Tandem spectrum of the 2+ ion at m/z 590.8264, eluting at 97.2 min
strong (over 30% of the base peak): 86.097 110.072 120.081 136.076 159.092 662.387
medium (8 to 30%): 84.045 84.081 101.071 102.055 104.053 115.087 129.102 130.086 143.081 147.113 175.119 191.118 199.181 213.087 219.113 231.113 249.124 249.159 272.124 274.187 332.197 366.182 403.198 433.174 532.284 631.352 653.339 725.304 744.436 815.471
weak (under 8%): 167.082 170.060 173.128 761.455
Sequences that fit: {"AFFALVSNGVR": "secure, 99%"}
Calculated monoisotopic mass: 1179.6400 Da
Intensity explained: 43%
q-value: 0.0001
Protein match: 5'-AMP-activated protein kinase subunit gamma-1 (prkag1, A0A8C4DZR1)
Position in protein: 72-82
Taxon: Dicentrarchus labrax
Residues whose order the peaks leave open: A1-F2, S7-G9
Fragment matches:
  86.097 imm(L/I)
  120.081 imm(F)
  175.119 y1
  191.118 a2
  219.113 b2
  274.187 y2
  332.197 int FAL
  366.182 b3
  532.284 y5
  631.352 y6
  744.436 y7
  815.471 y8

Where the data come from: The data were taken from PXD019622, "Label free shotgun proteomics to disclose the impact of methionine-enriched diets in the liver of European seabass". The analysed material came from Dicentrarchus labrax. The sample: material: liver; time: 85 days of feeding. The enzyme used for digestion was trypsin. For these measurements the instrument was Q Exactive.